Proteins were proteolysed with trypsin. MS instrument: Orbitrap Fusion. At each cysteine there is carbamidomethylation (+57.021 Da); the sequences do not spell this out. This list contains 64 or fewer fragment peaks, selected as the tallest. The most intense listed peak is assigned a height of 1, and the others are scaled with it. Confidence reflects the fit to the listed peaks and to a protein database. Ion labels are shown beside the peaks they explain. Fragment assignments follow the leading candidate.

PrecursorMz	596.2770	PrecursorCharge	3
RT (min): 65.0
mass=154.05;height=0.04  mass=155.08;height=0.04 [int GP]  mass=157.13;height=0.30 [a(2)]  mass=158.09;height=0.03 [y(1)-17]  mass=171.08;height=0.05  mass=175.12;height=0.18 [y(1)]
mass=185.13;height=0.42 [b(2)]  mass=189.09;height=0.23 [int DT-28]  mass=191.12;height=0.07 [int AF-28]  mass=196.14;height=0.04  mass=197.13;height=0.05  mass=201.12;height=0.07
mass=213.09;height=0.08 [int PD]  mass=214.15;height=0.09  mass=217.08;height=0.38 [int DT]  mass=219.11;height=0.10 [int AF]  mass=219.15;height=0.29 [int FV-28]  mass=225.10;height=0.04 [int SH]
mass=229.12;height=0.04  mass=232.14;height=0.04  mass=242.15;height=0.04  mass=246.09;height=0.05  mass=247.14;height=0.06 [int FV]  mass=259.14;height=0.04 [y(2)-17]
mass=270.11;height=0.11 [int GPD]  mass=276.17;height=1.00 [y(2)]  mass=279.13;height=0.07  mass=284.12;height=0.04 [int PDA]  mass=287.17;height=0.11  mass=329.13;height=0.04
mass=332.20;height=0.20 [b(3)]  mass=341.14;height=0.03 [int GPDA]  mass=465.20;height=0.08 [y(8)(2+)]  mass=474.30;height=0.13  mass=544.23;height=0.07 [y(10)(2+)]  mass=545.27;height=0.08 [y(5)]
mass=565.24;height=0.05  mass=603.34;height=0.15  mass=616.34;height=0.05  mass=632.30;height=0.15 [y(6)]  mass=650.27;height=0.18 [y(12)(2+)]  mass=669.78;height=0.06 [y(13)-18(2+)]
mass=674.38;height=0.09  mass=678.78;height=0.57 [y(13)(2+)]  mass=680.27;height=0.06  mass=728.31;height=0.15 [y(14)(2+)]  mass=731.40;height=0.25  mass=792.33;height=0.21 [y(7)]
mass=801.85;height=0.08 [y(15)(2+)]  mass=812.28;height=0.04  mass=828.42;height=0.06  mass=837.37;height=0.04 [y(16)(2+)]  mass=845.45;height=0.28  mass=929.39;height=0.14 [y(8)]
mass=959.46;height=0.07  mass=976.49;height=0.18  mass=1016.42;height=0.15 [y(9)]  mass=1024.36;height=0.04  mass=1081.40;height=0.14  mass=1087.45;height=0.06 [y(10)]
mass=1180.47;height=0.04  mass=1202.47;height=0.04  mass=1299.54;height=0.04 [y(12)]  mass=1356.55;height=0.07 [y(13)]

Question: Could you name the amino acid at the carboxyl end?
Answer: Residue: arginine (R).

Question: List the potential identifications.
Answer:
1) IAFVGPDASHCSGPDTR	very strong, 99%

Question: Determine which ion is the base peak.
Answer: The ion y(2) gives the peak at m/z 276.17; it corresponds to the last 2 residues (TR), charge 1+.

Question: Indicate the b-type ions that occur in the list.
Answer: b2 and b3.

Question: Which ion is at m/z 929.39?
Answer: m/z 929.39: y(8), the last 8 residues (HCSGPDTR), charge 1+.

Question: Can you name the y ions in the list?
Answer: y1, y2, y5, y6, y7, y8, y9, y10, y12, y13, y14, y15 and y16.